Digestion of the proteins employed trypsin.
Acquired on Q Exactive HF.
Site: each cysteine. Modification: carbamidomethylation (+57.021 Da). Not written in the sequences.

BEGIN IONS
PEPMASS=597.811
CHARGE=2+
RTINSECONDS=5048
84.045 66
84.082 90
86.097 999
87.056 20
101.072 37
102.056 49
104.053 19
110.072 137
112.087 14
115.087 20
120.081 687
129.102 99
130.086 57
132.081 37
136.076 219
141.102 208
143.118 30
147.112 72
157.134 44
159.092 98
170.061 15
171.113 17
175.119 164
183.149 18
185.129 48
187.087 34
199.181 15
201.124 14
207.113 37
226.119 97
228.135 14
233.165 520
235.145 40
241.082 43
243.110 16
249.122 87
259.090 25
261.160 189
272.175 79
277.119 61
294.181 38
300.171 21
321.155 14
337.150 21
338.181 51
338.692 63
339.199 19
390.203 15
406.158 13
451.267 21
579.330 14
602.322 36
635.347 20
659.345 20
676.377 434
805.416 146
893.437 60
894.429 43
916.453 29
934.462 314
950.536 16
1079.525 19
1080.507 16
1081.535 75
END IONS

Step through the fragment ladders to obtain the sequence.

Since the precursor at m/z 597.811 has charge 2+, its neutral mass is 1193.607 Da.

The y ladder begins at 19.018 (water plus a proton) and is read from the C-terminus:
y1 175.119: +156.101 = R
y2 338.181: +163.062 = Y
y3 451.267: +113.086 = L/I
y4 579.330: +128.063 = Q
y5 676.377: +97.047 = P
y6 805.416: +129.039 = E
y7 934.462: +129.046 = E
y8 1081.535: +147.073 = F
Difference between MH+ and the last y ion: 113.08 = L/I

Series: b; read from: N-terminus; start: a proton (1.007):
b2 261.160: +260.153 = possibly F + L/I (order not shown)
b3 390.203: +129.043 = E

Peptide: LFEEPQIYR | calculated mass: 1193.608 Da. Caveat: nothing in these steps tells L from I.

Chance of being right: 0.99
Fragment matches:
86.097 Imm-L/I
120.081 Imm-F
233.165 a2
676.377 y5
934.462 y7
136.076 Imm-Y
261.160 b2
175.119 y1
805.416 y6
226.119 int PQ
249.122 int FE-CO
1081.535 y8
84.045 Imm-E-H2O
338.692 y5++
277.119 int FE
338.181 y2
102.056 Imm-E
241.082 int EE-H2O
101.072 Imm-Q
916.453 y7-H2O
259.090 int EE
451.267 y3
659.345 y5-NH3
390.203 b3
321.155 y2-NH3
579.330 y4
112.087 Imm-R-NH3
406.158 int FEE